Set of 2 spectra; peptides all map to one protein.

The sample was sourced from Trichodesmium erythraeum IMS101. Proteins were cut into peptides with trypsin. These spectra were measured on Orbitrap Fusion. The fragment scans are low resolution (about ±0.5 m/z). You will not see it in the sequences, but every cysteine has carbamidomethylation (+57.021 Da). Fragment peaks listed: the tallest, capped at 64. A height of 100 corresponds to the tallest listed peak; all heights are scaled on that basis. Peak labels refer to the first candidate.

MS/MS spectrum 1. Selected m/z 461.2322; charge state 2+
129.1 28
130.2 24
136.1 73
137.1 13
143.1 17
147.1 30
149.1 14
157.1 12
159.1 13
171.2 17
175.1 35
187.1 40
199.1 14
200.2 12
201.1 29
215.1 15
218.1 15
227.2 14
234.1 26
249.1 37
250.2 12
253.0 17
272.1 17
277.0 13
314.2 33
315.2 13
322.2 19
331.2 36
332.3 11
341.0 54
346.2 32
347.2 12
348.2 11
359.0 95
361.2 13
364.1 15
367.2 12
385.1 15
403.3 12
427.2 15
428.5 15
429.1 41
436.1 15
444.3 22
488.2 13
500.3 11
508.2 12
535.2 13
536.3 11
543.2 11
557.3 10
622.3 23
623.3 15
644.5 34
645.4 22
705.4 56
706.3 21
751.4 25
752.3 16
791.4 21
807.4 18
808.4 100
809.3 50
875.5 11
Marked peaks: 175.1: y1, 322.2: y2, 508.2: y3, 622.3: y4, 751.4: y5, 808.4: y6, 171.2: b2, 157.1: y1-H2O, 143.1: a2, 272.1: a3, 159.1: imm(W), 809.3: y6 isotope
Best candidate: LGENWFR - 0.99

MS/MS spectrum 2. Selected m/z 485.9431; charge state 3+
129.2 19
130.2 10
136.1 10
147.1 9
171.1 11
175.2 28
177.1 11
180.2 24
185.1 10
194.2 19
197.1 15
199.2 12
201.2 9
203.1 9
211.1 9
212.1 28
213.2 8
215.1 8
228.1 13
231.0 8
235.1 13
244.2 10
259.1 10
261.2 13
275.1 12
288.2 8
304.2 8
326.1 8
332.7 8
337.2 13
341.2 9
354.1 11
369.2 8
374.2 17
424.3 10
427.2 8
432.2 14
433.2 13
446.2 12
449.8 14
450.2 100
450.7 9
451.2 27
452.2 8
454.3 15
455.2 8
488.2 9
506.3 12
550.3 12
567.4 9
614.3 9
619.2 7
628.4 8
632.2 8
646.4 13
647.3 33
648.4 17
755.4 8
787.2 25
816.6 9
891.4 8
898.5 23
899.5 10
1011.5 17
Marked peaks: 175.2: y1, 194.2: y3^2+, 550.3: y4, 647.3: y5, 898.5: y8, 450.2: y8^2+, 1011.5: y9, 506.3: y9^2+, 261.2: b2, 369.2: y3-H2O, 427.2: b4-H2O, 304.2: a3, 136.1: imm(Y), 648.4: y5 isotope, 899.5: y8 isotope
Best candidate: LM(ox)AIIGGHPYLVR - 0.99

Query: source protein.
Toll-Interleukin receptor (Tery_4264, Q10WW3).

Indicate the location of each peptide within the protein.
LGENWFR (155-161), LMAIIGGHPYLVR (519-531).

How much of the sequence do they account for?
They cover 20 of 627 residues (3%).